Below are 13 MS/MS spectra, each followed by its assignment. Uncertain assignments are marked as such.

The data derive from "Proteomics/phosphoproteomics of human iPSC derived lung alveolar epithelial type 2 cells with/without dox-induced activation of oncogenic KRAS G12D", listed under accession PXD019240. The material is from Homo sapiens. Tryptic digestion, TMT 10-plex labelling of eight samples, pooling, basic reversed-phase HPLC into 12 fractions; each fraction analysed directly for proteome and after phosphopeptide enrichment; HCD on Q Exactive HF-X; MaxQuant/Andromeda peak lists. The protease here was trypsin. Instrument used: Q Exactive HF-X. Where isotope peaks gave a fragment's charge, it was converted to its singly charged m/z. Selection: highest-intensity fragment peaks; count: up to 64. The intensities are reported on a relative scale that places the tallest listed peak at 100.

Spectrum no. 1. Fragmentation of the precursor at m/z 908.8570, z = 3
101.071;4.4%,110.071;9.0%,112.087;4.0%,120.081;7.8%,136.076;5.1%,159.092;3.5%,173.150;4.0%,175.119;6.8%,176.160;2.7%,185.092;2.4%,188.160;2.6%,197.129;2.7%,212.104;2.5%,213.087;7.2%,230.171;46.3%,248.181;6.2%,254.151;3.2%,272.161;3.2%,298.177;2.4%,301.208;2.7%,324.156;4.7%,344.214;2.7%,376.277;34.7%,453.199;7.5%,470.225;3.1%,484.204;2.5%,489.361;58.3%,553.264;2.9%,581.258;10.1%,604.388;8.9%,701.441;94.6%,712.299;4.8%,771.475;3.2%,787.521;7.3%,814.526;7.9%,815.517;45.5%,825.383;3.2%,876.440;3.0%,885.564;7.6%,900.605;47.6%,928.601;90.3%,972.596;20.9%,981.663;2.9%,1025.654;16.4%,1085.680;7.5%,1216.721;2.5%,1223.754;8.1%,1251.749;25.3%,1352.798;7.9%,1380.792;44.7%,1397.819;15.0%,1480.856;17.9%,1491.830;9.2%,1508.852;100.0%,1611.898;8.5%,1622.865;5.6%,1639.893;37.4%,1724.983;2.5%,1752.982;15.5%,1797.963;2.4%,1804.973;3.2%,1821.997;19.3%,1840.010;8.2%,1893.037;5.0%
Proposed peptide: [TMT6plex]-NK[TMT6plex]NLPPEEQMISALPDIK[TMT6plex]
Est. probability: 0.99
Alternatives: none
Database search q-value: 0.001
From protein: Protein phosphatase 1G (PPM1G, O15355)
Protein positions: 408-425
Identified fragments:
imm. Q	101.071
PD-CO internal	185.092
PD internal	213.087
cleaved tag	230.171
ISA-H2O internal	254.151
ISA internal	272.161
PPE internal	324.156
b1	344.214
y1	376.277
PPEE internal	453.199
PEEQ internal	484.204
y2	489.361
PPEEQ internal	581.258
y3	604.388
y4	701.441
PPEEQM internal	712.299
a3	787.521
y5	814.526
b3	815.517
y6	885.564
a4	900.605
b4	928.601
y7	972.596
b5	1025.654
y8	1085.680
y9	1216.721
a7	1223.754
b7	1251.749
a8	1352.798
b8	1380.792
a9	1480.856
b9-NH3	1491.830
b9	1508.852
a10	1611.898
b10-NH3	1622.865
b10	1639.893
a11	1724.983
b11	1752.982
b12-H2O	1821.997
b12	1840.010
b13-H2O	1893.037

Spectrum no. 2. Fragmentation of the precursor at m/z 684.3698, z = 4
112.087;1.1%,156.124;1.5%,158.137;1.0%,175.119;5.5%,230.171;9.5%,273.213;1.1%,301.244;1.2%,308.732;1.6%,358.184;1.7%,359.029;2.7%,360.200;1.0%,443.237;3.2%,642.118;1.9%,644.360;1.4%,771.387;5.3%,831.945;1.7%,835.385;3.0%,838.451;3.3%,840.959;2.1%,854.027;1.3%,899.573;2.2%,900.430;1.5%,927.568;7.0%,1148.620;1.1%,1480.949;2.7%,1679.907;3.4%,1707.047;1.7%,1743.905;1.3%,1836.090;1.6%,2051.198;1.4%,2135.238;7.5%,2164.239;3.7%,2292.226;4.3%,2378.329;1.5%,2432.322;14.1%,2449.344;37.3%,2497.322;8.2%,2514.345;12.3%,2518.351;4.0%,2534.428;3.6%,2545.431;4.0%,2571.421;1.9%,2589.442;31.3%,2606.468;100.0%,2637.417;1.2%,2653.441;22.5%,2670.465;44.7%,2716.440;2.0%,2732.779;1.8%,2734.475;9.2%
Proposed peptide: [TMT6plex]-M[Oxidation]K[TMT6plex]QEPVK[TMT6plex]PEEGRDM[Oxidation]ANR
Est. probability: 0.90
Alternatives: none
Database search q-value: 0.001
From protein: Transforming protein RhoA (RHOA, P61586)
Protein positions: 134-150
Identified fragments:
imm. R-NH3	112.087
y1	175.119
cleaved tag	230.171
y3	360.200
y4-CH4SO	443.237
y7-CH4SO	771.387
y7	835.385
y8-CH4SO	900.430
b4-CH4SO	927.568
b7-CH4SO	1480.949
y13-CH4SO	1679.907
b9-CH4SO	1707.047
y13	1743.905
b10-CH4SO	1836.090
b13-CH4SO	2164.239
p	2734.475

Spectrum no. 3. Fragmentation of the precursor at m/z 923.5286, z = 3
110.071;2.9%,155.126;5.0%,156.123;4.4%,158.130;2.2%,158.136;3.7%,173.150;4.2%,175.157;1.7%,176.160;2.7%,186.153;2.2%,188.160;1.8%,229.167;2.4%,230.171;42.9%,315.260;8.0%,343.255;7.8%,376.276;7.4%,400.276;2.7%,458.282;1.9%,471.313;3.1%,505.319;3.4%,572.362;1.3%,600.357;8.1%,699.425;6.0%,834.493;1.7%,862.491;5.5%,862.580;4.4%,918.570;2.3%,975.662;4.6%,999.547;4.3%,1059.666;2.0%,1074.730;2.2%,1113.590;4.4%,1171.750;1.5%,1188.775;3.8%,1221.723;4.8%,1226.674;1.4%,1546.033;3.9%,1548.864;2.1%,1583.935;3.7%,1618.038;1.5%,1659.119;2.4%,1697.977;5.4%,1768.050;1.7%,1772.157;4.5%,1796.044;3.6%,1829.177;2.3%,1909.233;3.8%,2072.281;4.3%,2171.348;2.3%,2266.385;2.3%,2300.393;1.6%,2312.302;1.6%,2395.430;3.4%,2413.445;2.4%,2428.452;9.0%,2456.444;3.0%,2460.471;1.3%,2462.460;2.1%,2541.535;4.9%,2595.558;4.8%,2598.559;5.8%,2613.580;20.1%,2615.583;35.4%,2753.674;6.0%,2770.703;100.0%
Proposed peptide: [TMT6plex]-IDK[TMT6plex]LMIEMDGTENK[TMT6plex]SK[TMT6plex]
Est. probability: 0.90
Alternatives: none
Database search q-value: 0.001
From protein: Alpha-enolase (ENO1, P06733)
Protein positions: 90-105
Identified fragments:
cleaved tag	230.171
a1	315.260
b1	343.255
y1	376.276
b2	458.282
b5	1059.666
y7	1221.723

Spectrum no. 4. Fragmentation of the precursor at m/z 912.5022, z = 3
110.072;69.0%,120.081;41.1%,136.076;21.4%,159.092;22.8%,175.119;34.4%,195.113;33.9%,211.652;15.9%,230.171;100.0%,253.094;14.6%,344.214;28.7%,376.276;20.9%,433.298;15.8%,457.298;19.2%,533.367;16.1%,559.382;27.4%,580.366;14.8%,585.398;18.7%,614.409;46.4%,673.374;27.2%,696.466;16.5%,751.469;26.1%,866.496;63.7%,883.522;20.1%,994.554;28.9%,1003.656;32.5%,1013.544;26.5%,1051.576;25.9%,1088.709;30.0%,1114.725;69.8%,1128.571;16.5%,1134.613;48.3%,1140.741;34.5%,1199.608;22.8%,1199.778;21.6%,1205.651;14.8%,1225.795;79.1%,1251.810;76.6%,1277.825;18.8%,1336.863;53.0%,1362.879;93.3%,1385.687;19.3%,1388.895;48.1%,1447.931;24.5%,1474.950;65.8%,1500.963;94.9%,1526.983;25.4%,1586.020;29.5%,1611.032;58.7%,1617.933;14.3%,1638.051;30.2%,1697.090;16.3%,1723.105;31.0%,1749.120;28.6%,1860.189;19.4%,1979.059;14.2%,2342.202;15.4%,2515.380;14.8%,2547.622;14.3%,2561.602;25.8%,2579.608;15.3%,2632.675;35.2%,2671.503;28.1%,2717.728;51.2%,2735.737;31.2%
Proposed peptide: [TMT6plex]-NLPYK[TMT6plex]ITAEEM[Oxidation]YDIFGK[TMT6plex]
Est. probability: 0.90
Alternatives: none
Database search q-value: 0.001
From protein: Splicing factor 3B subunit 6 (SF3B6, Q9Y3B4)
Protein positions: 25-41
Identified fragments:
imm. F	120.081
imm. Y	136.076
cleaved tag	230.171
b1	344.214
y1	376.276
y2	433.298
b2	457.298
y3	580.366
b10	1617.933
b13-CH4SO	1979.059
b16-H2O	2342.202

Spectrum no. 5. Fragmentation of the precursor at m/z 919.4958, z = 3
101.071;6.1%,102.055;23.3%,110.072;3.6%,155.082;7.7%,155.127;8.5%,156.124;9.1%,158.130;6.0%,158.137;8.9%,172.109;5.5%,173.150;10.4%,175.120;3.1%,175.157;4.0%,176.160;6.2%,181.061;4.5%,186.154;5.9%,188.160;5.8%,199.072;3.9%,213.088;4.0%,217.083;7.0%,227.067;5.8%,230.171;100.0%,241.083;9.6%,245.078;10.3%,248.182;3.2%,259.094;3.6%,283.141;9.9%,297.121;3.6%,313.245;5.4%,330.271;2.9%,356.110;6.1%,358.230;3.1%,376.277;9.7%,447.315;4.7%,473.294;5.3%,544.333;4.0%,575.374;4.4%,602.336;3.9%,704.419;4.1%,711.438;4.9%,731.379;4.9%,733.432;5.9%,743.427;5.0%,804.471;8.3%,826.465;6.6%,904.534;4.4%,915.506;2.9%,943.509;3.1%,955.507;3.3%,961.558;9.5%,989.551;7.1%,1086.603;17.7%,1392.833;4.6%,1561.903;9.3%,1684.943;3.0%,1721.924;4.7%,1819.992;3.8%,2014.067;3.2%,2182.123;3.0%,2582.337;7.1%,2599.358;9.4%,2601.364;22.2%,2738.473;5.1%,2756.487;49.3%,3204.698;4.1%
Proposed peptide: [Acetyl]-ANSAK[TMT6plex]AEEYEK[TMT6plex]MSLEQAK[TMT6plex]
Est. probability: 0.90
Alternatives: none
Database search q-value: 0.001
From protein: mRNA cap guanine-N(7) methyltransferase (RNMT, O43148)
Protein positions: 2-19
Identified fragments:
imm. Q	101.071
imm. E	102.055
cleaved tag	230.171
b3-H2O	297.121
y1	376.277
y2	447.315
y3	575.374
y4	704.419
b5	743.427
y6	904.534
b7	943.509
y8	1392.833
y10	1684.943
b11	1721.924
y13	2014.067
b15	2182.123
p	2756.487

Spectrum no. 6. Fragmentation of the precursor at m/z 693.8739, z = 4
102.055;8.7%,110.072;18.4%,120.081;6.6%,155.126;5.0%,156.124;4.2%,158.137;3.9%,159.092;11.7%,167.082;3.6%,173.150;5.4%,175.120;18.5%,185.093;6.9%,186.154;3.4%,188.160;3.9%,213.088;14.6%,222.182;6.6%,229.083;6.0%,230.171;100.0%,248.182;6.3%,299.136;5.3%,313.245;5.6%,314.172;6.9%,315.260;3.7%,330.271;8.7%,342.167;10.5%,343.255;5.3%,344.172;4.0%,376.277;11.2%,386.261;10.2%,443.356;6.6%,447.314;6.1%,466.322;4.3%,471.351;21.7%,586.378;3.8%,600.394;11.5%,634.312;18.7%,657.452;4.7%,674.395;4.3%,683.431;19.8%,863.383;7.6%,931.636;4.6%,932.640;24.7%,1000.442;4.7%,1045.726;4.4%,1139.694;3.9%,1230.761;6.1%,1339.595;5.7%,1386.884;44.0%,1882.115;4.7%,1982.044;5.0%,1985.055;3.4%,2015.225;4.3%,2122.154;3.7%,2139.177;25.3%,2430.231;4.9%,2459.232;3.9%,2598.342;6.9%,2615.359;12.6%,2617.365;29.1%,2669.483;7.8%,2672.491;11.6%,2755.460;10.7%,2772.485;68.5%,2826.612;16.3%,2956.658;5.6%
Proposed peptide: [TMT6plex]-LTTEFVK[TMT6plex]RPGGQHGGDWSWR
Est. probability: 0.90
Alternatives: none
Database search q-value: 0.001
From protein: Mannosyl-oligosaccharide glucosidase (MOGS, Q13724)
Protein positions: 168-187
Identified fragments:
imm. E	102.055
imm. H	110.072
imm. F	120.081
imm. W	159.092
y1	175.120
cleaved tag	230.171
a1	315.260
b1	343.255
y2-NH3	344.172
y4	634.312
b4	674.395
y7	863.383
y8	1000.442
y12	1339.595
b16-NH3	2122.154
b16	2139.177
y19	2430.231
p	2772.485

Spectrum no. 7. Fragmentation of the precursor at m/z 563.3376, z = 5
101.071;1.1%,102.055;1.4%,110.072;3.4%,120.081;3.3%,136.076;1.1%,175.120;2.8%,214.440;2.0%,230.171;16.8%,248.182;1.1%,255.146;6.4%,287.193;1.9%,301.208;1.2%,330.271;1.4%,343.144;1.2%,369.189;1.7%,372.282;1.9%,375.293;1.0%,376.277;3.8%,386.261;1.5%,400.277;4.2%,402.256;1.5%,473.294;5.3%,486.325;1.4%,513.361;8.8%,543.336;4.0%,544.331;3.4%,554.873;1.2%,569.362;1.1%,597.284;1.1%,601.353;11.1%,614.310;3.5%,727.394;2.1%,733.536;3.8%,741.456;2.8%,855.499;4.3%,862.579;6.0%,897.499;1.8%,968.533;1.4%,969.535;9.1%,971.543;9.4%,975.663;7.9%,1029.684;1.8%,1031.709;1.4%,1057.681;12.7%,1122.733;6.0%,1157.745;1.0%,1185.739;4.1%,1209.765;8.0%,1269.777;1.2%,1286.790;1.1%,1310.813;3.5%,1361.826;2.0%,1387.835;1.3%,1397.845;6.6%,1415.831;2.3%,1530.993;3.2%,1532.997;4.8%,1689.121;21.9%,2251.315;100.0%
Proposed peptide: [TMT6plex]-ATAAGVK[TMT6plex]QTESTSFLEK[TMT6plex]K[TMT6plex]
Est. probability: 0.99
Alternatives: none
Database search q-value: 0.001
From protein: Proteasome subunit alpha type-6 (PSMA6, P60900)
Protein positions: 165-182
Identified fragments:
imm. Q	101.071
imm. E	102.055
imm. F	120.081
cleaved tag	230.171
b1	301.208
y1	376.277
b2	402.256
b3	473.294
K[TMT6plex]Q internal	486.325
b4	544.331
b5	601.353
y2	733.536
y3	862.579
y4	975.663
a7	1029.684
b7	1057.681
y5	1122.733
a8	1157.745
b8	1185.739
y6	1209.765
b9	1286.790
y7	1310.813
a10	1387.835
y8	1397.845
b10	1415.831
y14-H2O	2251.315

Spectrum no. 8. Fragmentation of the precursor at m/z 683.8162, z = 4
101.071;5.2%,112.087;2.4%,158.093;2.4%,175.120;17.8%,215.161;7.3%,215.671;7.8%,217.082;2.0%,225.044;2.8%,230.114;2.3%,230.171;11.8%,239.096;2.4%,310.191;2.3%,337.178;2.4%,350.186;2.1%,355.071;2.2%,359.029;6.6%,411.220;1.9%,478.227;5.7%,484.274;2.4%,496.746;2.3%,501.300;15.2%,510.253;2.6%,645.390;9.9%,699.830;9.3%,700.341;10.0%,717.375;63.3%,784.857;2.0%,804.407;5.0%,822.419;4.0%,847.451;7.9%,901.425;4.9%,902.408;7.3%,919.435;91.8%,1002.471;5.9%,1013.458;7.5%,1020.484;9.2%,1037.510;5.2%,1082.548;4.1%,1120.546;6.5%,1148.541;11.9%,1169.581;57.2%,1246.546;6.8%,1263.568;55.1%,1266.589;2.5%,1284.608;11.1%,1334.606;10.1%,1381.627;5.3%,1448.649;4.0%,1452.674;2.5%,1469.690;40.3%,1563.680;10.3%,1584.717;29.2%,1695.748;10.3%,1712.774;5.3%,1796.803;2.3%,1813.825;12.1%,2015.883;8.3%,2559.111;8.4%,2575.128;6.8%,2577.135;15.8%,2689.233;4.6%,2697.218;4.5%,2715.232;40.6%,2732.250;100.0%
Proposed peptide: [TMT6plex]-RDTDSDTQDANDSSC[Carbamidomethyl]K[TMT6plex]SSER
Est. probability: 0.99
Alternatives: none
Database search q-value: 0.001
From protein: Disks large-associated protein 4 (DLGAP4, Q9Y2H0)
Protein positions: 712-731
Identified fragments:
imm. Q	101.071
imm. R-NH3	112.087
y1-NH3	158.093
y1	175.120
DT internal	217.082
TQ internal	230.114
cleaved tag	230.171
b4-H2O++	350.186
y4	478.227
b2-NH3	484.274
b2	501.300
y10++	699.830
b4	717.375
b5	804.407
b6-H2O	901.425
b6-NH3	902.408
b6	919.435
b7-H2O	1002.471
b7	1020.484
y7	1082.548
a8	1120.546
b8	1148.541
y8	1169.581
b9-NH3	1246.546
b9	1263.568
y9-H2O	1266.589
y9	1284.608
b10	1334.606
y10-NH3	1381.627
b11	1448.649
y11-NH3	1452.674
y11	1469.690
b12	1563.680
y12	1584.717
y13-NH3	1695.748
y13	1712.774
y14-NH3	1796.803
y14	1813.825
y16	2015.883
p	2732.250

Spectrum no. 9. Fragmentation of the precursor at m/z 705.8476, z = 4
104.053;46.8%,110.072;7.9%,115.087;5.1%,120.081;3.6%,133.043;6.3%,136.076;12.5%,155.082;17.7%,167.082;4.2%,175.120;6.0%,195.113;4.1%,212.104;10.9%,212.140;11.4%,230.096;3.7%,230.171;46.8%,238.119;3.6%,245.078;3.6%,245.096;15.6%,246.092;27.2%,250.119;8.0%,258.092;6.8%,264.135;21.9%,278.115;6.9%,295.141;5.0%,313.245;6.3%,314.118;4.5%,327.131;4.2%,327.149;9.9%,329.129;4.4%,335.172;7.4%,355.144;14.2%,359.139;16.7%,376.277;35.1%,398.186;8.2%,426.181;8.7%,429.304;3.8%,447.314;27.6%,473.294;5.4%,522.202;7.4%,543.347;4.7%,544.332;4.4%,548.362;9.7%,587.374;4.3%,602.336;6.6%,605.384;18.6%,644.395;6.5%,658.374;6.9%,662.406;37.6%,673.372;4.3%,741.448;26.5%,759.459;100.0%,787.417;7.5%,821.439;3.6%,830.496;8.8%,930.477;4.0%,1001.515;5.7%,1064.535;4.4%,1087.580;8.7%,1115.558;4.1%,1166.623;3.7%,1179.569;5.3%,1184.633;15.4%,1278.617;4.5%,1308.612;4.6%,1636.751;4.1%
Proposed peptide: [Acetyl]-AMNYNAK[TMT6plex]DEVDGGPPC[Carbamidomethyl]APGGTAK[TMT6plex]
Est. probability: 0.99
Alternatives: none
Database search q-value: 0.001
From protein: Cell cycle control protein 50A (TMEM30A, Q9NV96)
Protein positions: 2-24
Identified fragments:
imm. M	104.053
imm. C(cam)	133.043
imm. Y	136.076
GP internal	155.082
PP internal	195.113
GGP internal	212.104
PC[Carbamidomethyl]-CO internal	230.096
cleaved tag	230.171
DE internal	245.078
b2	245.096
MN internal	246.092
NY-CO internal	250.119
PC[Carbamidomethyl] internal	258.092
NY internal	278.115
DGGP internal	327.131
PC[Carbamidomethyl]A internal	329.129
PPC[Carbamidomethyl] internal	355.144
b3	359.139
y1	376.277
PPC[Carbamidomethyl]A internal	426.181
y2-H2O	429.304
y2	447.314
K[TMT6plex]D internal	473.294
b4	522.202
NAK[TMT6plex] internal	543.347
AK[TMT6plex]D internal	544.332
y3	548.362
y4-H2O	587.374
K[TMT6plex]DE internal	602.336
y4	605.384
y5-H2O	644.395
NAK[TMT6plex]D internal	658.374
y5	662.406
AK[TMT6plex]DE internal	673.372
y6-H2O	741.448
y6	759.459
y7	830.496
b7	1064.535
y9	1087.580
y10-H2O	1166.623
b8	1179.569
y10	1184.633
b9	1308.612
b13	1636.751

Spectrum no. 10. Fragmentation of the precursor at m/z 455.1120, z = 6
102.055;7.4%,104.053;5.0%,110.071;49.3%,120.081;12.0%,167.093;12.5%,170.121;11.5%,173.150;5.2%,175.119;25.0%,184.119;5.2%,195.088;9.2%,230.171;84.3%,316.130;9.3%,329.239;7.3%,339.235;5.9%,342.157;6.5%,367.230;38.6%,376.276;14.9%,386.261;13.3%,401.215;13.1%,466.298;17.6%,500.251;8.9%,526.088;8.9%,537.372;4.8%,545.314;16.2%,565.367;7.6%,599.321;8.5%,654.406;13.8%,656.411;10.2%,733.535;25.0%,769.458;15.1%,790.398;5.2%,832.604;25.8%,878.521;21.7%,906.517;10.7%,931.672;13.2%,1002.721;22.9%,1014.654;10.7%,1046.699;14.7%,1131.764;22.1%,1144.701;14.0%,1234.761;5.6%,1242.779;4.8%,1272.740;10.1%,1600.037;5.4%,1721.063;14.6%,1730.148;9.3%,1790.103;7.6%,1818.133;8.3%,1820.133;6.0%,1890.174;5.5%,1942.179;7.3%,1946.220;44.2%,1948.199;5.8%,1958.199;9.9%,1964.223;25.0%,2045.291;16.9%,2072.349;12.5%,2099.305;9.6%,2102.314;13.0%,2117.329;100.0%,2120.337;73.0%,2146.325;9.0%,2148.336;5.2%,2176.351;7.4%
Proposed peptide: [TMT6plex]-HVVFGHVK[TMT6plex]EGMDVVK[TMT6plex]K[TMT6plex]
Est. probability: 0.99
Alternatives: none
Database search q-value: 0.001
From protein: Peptidyl-prolyl cis-trans isomerase F, mitochondrial (PPIF, P30405)
Protein positions: 168-183
Identified fragments:
imm. E	102.055
imm. M	104.053
imm. H	110.071
imm. F	120.081
b1++	184.119
cleaved tag	230.171
a1	339.235
FGH internal	342.157
b1	367.230
y1	376.276
b2	466.298
a3	537.372
b3	565.367
y2	733.535
b5	769.458
y3	832.604
a6	878.521
b6	906.517
y4	931.672
y5	1046.699
y7	1234.761
y9	1721.063
y10	1820.133

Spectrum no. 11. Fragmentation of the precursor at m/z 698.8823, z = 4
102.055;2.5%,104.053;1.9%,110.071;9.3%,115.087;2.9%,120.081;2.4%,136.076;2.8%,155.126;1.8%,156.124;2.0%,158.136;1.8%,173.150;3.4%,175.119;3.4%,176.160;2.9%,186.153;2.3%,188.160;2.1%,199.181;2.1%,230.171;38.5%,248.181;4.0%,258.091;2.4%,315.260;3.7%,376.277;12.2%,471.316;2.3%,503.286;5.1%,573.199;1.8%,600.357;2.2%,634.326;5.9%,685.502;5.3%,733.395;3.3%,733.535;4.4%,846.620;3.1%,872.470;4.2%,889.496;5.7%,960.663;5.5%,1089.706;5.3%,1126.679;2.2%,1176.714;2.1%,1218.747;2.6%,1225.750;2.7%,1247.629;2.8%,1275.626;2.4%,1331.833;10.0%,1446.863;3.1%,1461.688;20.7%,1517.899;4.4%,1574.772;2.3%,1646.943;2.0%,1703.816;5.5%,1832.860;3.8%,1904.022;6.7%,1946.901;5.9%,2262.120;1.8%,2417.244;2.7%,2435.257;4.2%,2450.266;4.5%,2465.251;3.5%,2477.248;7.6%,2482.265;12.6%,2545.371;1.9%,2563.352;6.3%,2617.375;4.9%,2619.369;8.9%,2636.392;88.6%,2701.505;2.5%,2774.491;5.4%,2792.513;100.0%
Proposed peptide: [TMT6plex]-LC[Carbamidomethyl]MVRPC[Carbamidomethyl]EADLEENIK[TMT6plex]K[TMT6plex]
Est. probability: 0.99
Alternatives: none
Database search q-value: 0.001
From protein: CCN family member 2 (CCN2, P29279)
Protein positions: 236-252
Identified fragments:
imm. E	102.055
imm. M	104.053
cleaved tag	230.171
a1	315.260
y1	376.277
b2	503.286
PC[Carbamidomethyl]EAD internal	573.199
b3	634.326
b4	733.395
y2	733.535
y3	846.620
b5-NH3	872.470
b5	889.496
y4	960.663
y5	1089.706
y6	1218.747
a8	1247.629
b8	1275.626
y7	1331.833
y8	1446.863
b10	1461.688
y9	1517.899
b11	1574.772
y10	1646.943
b12	1703.816
b13	1832.860
y12	1904.022
b14	1946.901
b16	2417.244
y16	2450.266
p	2792.513

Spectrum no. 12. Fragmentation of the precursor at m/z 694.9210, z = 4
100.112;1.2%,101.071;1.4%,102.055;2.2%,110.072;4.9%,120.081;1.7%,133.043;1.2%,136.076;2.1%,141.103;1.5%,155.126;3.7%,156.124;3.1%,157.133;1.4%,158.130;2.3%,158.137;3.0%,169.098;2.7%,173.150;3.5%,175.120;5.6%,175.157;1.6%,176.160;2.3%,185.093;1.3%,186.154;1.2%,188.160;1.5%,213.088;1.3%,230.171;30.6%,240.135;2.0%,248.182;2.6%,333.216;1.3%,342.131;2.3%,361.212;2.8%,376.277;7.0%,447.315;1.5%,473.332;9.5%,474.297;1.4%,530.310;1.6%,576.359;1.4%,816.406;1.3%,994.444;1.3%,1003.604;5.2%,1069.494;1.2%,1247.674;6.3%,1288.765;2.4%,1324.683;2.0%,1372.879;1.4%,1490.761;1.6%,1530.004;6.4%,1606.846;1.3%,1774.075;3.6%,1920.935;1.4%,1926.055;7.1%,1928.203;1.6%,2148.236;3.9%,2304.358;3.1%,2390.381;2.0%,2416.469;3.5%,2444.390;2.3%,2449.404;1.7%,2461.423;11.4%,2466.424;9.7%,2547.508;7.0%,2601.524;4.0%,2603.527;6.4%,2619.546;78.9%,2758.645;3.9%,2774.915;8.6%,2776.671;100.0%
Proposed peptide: [TMT6plex]-MLGK[TMT6plex]DEDENVK[TMT6plex]K[TMT6plex]PK[TMT6plex]
Est. probability: 0.90
Alternatives: none
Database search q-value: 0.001
From protein: Nucleolar protein 14 (NOP14, P78316)
Protein positions: 297-310
Identified fragments:
imm. E	102.055
cleaved tag	230.171
a1	333.216
b1	361.212
y1	376.277
y2	473.332
b2	474.297
b5	1003.604
b7	1247.674
b9	1490.761
y7	1530.004
y9	1774.075
b12	2304.358
y13	2416.469
p	2776.671

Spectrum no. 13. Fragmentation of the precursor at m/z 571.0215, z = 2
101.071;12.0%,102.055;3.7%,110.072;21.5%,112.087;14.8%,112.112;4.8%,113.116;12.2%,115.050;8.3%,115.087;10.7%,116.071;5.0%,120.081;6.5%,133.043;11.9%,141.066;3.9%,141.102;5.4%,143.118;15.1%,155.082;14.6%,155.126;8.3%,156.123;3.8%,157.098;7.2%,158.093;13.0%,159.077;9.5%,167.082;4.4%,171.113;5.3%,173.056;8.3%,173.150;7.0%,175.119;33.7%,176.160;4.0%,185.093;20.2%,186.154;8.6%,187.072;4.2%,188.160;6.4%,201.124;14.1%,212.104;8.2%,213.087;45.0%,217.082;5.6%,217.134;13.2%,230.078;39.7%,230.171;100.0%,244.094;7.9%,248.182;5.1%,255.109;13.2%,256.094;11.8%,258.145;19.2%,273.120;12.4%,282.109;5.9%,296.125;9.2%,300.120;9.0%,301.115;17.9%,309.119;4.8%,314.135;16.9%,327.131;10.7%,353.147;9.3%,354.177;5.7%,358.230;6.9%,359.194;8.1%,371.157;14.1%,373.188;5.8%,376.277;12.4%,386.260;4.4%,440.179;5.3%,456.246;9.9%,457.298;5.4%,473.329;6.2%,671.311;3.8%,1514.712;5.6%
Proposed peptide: unknown